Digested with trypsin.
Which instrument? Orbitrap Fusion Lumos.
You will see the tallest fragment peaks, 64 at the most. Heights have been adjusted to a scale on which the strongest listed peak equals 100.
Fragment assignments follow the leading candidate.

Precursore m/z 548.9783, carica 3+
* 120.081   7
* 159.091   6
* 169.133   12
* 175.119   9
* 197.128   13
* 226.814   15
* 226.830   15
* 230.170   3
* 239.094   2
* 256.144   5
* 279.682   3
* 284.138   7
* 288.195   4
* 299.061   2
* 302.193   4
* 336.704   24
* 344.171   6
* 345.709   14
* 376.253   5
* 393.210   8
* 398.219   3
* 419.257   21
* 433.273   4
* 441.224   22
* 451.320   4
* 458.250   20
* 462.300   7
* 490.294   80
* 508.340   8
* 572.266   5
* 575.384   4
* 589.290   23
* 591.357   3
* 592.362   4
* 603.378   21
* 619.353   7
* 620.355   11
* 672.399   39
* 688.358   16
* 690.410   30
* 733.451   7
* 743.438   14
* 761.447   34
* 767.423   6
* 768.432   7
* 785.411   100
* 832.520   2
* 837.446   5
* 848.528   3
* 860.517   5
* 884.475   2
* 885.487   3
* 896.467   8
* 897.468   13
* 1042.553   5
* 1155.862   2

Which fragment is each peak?
175.12: y1, 458.25: y3, 589.29: y4, 688.36: y5, 785.41: y6, 393.21: y6^2+, 884.48: y7, 1042.55: y9, 419.26: b1, 490.29: b2, 603.38: b3, 690.41: b4, 761.45: b5, 860.52: b6, 344.17: y2-NH3, 441.22: y3-NH3, 572.27: y4-NH3, 672.40: b4-H2O, 743.44: b5-H2O, 462.30: a2, 575.38: a3, 733.45: a5, 832.52: a6, 169.13: int VP-CO, 197.13: int VP, 256.14: int PW-CO, 284.14: int PW, 159.09: imm(W)

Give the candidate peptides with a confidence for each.
1. (tmtpro)-NAISAVPVMPWR (0.99)

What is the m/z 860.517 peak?
The ion b6 accounts for m/z 860.517: the first 6 residues (NAISAV), charge 1+.

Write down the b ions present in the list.
b1, b2, b3, b4, b5 and b6.

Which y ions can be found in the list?
y1, y3, y4, y5, y6, y7 and y9.

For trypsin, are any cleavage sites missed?
No missed cleavages.